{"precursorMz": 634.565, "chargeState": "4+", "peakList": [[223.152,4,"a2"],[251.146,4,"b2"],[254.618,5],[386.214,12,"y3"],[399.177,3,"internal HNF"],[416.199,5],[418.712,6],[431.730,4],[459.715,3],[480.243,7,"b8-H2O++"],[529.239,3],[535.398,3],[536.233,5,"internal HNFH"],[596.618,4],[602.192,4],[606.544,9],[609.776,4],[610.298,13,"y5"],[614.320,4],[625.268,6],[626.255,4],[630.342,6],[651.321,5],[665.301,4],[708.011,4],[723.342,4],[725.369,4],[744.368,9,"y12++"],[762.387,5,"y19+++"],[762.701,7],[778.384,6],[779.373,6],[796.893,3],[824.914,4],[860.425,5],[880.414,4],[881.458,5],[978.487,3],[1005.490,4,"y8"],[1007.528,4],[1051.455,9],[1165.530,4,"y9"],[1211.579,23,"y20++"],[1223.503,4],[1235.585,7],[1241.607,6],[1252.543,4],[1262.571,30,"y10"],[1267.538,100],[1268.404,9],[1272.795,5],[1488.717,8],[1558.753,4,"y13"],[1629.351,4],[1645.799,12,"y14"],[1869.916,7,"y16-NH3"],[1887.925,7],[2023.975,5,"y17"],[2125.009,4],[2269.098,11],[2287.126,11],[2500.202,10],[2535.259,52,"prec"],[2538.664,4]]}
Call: LHNFHQLSAPKPC[+57.0215]FTFSHPNR
Conf.: very strong
Chemical formula: C115H167N35O29S | Theoretical neutral mass: 2534.2390 Da | Matched intensity: 37% | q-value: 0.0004 | From protein: Protein arginine N-methyltransferase 5 (Prmt5, Q8CIG8) | Organism: Mus musculus | Order not fixed by the main ion series: N3-F4, H5-L7, P10-K11, F14-F16, S17-H18, P19-R21

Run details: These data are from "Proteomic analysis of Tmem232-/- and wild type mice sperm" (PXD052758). Sample: Mus musculus. Sample conditions: material: sperm from caudal epididymis; time: 8 weeks old; multiplexed genotypes: Tmem232 knockout and wild type. Proteins were proteolysed with trypsin. Data acquired on timsTOF Pro. These are deconvoluted peaks, so an ion of higher charge, the precursor included, can appear at its 1+ m/z.